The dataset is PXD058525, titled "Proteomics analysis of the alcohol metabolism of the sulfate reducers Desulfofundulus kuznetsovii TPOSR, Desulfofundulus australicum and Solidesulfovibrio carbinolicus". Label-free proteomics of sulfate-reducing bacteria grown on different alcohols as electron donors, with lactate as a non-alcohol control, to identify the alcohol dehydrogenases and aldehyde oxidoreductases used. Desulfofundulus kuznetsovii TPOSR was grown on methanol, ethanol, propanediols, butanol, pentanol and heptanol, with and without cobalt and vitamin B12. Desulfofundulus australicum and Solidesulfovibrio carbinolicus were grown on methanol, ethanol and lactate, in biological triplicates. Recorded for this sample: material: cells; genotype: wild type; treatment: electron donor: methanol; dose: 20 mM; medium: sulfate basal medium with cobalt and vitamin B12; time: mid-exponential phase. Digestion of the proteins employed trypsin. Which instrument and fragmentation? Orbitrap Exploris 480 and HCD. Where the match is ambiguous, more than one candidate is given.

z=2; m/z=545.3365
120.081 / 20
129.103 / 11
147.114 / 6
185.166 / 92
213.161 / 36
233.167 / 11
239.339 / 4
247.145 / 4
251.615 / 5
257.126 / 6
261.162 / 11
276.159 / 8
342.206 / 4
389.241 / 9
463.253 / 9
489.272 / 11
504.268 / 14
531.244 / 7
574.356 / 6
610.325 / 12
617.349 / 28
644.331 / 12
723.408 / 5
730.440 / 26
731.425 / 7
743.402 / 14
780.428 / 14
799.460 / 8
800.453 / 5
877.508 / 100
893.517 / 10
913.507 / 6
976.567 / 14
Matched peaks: y1 +K = 147.114; y2 +E = 276.159; y3 +L = 389.241; y4 +D = 504.268; y5 +L = 617.349; y6 +L = 730.440; y7 +F = 877.508; y8 +V = 976.567; b2 +IV = 213.161; y1-H2O = 129.103; a2 = 185.166; internal FL-CO = 233.167; internal VF = 247.145; internal FL = 261.162; internal LLD = 342.206; internal FLLD = 489.272; imm. F = 120.081
Rank 1: IVFLLDLEK
Match confidence: 0.99
Modifications: none; Molecular formula: C53H88N10O14; Error: +9.4 ppm; Explained intensity: 76%; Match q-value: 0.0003; Protein match: Chemotaxis protein CheV (C3Y92_12325, A0A4P6HLS9); Position in protein: 157-165; Residues the ladder does not order: none
Probable co-eluting peptide: DKATDIVIGLFAGTSK, charge 3, m/z 545.97; its peaks: y5 = 463.253; b5 = 531.244; y6 = 610.325; b6 = 644.331; y7 = 723.408; b7 = 743.402; y8 = 780.428; y9 = 893.517; b9 = 913.507